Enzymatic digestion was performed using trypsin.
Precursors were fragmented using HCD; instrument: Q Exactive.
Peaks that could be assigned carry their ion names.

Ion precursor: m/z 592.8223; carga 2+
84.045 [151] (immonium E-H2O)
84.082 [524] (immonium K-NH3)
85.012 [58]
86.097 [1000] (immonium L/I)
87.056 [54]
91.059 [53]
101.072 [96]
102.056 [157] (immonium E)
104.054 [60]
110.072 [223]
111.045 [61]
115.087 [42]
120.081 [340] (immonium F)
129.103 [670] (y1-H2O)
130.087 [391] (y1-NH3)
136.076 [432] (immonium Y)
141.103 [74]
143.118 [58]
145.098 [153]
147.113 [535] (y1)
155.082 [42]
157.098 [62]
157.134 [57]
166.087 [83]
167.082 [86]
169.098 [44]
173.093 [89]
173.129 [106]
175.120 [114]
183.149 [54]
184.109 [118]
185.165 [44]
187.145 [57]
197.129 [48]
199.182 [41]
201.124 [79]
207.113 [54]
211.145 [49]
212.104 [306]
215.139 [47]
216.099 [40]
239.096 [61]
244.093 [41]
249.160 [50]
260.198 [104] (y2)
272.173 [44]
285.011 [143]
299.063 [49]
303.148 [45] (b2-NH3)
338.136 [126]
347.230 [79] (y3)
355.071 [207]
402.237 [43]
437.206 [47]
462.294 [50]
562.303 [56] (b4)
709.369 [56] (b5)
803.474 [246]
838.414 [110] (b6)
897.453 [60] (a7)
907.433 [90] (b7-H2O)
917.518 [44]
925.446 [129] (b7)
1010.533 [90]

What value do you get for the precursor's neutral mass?
Subtract 1.00728 from the m/z and multiply the result by 2: 1183.630 Da.

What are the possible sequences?
YRELFESLK 0.99

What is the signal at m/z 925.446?
The signal at m/z 925.446 corresponds to b7, namely the first 7 residues (YRELFES), charge 1+.

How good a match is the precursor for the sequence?
The deviation from the calculated m/z of 592.8191 is +5.3 ppm.

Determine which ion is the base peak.
The peak at m/z 86.097 belongs to immonium L/I, i.e. the immonium ion of leucine or isoleucine.